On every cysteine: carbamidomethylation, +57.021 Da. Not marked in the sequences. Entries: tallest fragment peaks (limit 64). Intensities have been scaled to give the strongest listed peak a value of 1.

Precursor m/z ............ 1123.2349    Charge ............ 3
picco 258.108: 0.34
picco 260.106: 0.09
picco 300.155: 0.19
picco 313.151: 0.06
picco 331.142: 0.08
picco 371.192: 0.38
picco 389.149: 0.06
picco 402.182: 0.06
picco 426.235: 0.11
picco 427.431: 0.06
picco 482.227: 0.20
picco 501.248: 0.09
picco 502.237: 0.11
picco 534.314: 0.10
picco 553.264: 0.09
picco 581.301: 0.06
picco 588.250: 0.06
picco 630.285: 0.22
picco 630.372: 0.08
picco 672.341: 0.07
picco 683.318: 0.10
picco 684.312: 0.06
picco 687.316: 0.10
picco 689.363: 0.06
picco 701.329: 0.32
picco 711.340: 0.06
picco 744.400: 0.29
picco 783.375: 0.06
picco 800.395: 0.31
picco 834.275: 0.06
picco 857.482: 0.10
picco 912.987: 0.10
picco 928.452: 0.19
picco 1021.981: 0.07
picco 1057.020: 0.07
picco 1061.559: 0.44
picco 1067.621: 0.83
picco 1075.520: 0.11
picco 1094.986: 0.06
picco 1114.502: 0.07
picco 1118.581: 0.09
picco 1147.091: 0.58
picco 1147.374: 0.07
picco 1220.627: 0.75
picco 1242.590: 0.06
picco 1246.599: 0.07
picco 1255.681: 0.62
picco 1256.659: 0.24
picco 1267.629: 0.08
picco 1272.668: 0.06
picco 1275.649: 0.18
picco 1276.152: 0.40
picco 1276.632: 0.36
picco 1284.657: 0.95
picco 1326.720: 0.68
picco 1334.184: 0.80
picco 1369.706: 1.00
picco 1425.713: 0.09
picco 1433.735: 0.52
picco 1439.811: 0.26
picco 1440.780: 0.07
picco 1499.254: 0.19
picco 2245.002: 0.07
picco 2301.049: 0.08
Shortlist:
1. LGEAMQAVQFGNPAERNDIAMGPLINAAALER: 99%
Chemical formula: C144H235N43O46S2
Mass error: +0.5 ppm
Intensity explained: 83%
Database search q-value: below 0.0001
Protein's organism: Escherichia coli
Observed mass: 3366.683 Da
Fragment ions: y7 = 744.40, y8 = 857.48, y10 = 1067.62, y10++ = 534.31, y12 = 1255.68, y13 = 1326.72, y14 = 1439.81, y17++ = 912.99, y20++ = 1061.56, y21++ = 1118.58, y22++ = 1147.09, y23++ = 1220.63, y24++ = 1284.66, y25++ = 1334.18, y26++ = 1369.71, y27++ = 1433.74, y28++ = 1499.25, b3 = 300.16, b4 = 371.19, b5 = 502.24, b6 = 630.29, b7 = 701.33, b8 = 800.40, b9 = 928.45, b10 = 1075.52, b12 = 1246.60, b20++ = 1057.02, b22 = 2301.05, y24-H2O++ = 1275.65, y24-NH3++ = 1276.15, b7-H2O = 683.32, b7-NH3 = 684.31, b8-NH3 = 783.38, int. GEA = 258.11, int. MQ = 260.11, int. AMQ = 331.14, int. GEAM = 389.15, int. AMQA = 402.18

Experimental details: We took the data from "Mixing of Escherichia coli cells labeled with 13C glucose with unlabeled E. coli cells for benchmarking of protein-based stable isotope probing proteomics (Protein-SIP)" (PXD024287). The sample is from Escherichia coli. The sample: strain: K-12; material: cell pellet; medium: M9 minimal medium with glucose. Proteins were digested with trypsin. Mass spectrometer: Q Exactive Plus. Fragmentation method: HCD.